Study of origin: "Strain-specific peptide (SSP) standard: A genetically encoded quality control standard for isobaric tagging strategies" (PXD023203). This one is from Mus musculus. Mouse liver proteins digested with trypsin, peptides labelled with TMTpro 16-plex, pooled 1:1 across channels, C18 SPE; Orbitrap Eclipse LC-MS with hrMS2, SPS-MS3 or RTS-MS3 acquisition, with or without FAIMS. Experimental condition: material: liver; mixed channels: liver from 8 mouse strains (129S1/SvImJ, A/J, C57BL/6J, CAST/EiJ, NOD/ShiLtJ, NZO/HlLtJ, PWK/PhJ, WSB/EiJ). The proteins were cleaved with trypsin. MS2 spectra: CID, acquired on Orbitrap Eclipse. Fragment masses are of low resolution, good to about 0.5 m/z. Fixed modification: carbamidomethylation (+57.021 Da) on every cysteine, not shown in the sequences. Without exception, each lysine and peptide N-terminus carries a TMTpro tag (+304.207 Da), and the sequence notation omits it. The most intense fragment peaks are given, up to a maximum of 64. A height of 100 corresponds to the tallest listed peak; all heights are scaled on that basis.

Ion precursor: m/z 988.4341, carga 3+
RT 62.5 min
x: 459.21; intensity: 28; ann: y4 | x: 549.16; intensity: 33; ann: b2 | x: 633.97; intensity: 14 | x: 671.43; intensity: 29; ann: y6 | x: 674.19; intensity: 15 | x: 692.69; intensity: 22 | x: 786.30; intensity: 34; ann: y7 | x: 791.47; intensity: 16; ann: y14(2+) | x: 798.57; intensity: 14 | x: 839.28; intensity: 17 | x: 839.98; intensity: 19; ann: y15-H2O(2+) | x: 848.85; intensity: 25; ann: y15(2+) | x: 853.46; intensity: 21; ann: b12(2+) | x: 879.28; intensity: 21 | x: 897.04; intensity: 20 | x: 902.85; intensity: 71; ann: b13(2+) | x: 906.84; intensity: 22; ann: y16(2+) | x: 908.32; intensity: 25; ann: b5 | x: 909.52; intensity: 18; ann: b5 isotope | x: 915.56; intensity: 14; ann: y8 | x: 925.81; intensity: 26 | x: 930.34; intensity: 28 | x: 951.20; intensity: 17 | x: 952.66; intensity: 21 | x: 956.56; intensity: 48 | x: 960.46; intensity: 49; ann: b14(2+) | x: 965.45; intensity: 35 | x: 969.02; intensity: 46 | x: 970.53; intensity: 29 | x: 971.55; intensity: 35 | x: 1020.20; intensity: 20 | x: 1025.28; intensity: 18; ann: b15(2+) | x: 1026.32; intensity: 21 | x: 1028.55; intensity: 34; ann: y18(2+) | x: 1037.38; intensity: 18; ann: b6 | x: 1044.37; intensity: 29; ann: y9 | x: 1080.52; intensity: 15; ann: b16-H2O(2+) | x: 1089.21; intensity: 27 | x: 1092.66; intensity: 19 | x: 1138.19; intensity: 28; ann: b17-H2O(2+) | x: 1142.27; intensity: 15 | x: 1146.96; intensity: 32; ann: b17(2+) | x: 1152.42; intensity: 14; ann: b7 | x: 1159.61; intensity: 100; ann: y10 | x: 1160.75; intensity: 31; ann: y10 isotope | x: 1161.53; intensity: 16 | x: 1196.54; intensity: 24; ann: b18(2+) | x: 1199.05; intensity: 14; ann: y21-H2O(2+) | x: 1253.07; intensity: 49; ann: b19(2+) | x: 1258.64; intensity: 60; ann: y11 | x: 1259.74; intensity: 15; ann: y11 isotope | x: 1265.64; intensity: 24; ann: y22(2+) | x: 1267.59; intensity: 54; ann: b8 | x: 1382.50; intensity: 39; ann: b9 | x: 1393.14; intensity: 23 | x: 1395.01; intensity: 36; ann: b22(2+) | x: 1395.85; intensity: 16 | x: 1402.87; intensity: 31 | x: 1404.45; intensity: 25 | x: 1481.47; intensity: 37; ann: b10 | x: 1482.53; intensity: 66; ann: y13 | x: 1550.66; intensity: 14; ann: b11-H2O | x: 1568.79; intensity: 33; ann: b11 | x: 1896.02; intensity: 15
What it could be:
#1 EDEDDEDDDVSHVDEEDVLGVQR (firm)
Modified residues: only the fixed ones
Explained intensity: 65%
Cleavages seen: 18 of 22
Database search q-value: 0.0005
Protein: Peroxisomal membrane protein PEX14 (Pex14, Q9R0A0)
Location: 324-346
Neutral mass: 2962.280 Da